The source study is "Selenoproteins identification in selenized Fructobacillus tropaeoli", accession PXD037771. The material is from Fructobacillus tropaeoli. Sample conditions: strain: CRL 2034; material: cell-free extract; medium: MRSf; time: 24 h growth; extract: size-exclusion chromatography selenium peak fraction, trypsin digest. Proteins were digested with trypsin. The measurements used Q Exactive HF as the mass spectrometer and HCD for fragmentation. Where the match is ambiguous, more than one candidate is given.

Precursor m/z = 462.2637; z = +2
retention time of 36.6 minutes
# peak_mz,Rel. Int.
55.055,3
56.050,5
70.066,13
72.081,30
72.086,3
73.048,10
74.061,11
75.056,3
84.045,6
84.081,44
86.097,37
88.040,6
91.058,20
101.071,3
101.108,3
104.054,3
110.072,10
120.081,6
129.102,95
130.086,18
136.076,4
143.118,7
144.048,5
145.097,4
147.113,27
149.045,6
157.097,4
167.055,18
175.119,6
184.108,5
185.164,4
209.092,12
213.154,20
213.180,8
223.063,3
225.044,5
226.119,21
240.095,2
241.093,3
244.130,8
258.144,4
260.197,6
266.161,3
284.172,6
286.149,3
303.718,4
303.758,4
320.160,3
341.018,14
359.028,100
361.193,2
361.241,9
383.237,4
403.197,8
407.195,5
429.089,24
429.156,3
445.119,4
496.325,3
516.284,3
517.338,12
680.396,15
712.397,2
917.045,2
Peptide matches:
* DKYGVTIK [99%]
Mods: none
Error: +0.5 ppm
Explained intensity: 48%
Source protein: Lipoprotein (FTRO_0060630, A0A3F3H418)
Residues: 59-66
Taxon: Fructobacillus tropaeoli
Assigned peaks:
  72.081 immonium V
  74.061 immonium T
  84.081 immonium K-NH3
  86.097 immonium L/I
  88.040 a1
  101.108 immonium K
  129.102 y1-H2O
  130.086 y1-NH3
  136.076 immonium Y
  147.113 y1
  226.119 b2-H2O
  244.130 b2
  258.144 int GVT
  260.197 y2
  320.160 int YGV
  361.241 y3
  407.195 b3
  517.338 y5
  680.396 y6